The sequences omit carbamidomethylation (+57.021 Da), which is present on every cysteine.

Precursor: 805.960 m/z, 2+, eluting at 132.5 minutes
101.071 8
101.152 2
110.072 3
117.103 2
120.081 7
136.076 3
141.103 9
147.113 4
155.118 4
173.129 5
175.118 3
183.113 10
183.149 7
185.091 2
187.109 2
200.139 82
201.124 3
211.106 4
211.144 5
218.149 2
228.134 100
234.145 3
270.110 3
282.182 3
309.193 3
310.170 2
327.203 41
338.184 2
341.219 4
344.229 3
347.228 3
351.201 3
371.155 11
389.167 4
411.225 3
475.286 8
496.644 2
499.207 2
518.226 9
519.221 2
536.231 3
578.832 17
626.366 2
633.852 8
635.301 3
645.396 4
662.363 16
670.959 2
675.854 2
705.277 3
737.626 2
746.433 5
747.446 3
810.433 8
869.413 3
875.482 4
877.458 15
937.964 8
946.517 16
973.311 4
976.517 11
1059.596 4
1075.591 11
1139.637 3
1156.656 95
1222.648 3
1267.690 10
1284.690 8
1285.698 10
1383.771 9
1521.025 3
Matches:
  NIVQPLAETGLQLSK (confidence 0.99)
Bonds covered: 12 of 14
Organism: Homo sapiens
Residues whose order the peaks leave open: N1-I2, G10-L11
Fragment annotation: immonium Q 101.071, y1 147.113, internal-LS-CO 173.129, internal-LS-H2O 183.113, internal-PL-CO 183.149, a2 200.139, internal-LS 201.124, b2-NH3 211.106, internal-PL 211.144, b2 228.134, y2 234.145, internal-PLA 282.182, b3-H2O 309.193, b3-NH3 310.170, b3 327.203, internal-IVQ 341.219, y3 347.228, internal-PLAE 411.225, y4 475.286, y11 2+ 578.832, y12-H2O 2+ 633.852, y6 645.396, y7 746.433, y8 875.482, y9 946.517, y10 1059.596, y11-NH3 1139.637, y11 1156.656, y12-NH3 1267.690, y13 1383.771

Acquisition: Sample source (organism): Homo sapiens. Sample details: method: Q Exactive, LC-MS/MS. Fragmented by HCD.